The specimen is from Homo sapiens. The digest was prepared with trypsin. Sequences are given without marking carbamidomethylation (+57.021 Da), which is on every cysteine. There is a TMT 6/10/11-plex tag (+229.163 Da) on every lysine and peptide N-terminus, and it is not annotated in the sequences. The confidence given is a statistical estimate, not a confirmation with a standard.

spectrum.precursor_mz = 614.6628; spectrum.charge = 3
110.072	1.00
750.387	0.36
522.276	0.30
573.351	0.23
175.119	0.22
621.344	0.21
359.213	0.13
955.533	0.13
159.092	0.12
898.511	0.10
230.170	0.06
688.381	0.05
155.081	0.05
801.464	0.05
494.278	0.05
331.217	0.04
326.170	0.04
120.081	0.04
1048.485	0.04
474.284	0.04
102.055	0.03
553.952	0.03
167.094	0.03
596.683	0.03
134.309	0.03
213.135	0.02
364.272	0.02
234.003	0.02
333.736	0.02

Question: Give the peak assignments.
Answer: 102.06 imm(E); 110.07 imm(H); 155.08 internal GP; 159.09 imm(W); 175.12 y1; 230.17 cleaved tag; 326.17 internal PLD; 331.22 a1; 359.21 b1; 474.28 y3; 494.28 a2; 522.28 b2; 573.35 y4; 621.34 b3; 688.38 y5; 750.39 b4; 801.46 y6; 898.51 y7; 955.53 y8

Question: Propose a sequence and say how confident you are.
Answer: EYVEHGPLDVWLR, probability 0.99

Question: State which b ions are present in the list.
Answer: b1, b2, b3 and b4.

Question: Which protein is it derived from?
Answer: Non-receptor tyrosine-protein kinase TYK2 (TYK2, P29597), residues 688 to 700.

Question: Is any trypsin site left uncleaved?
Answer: None.

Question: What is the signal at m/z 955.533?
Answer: The annotation at m/z 955.533 is y8, which stands for the last 8 residues (GPLDVWLR), charge 1+.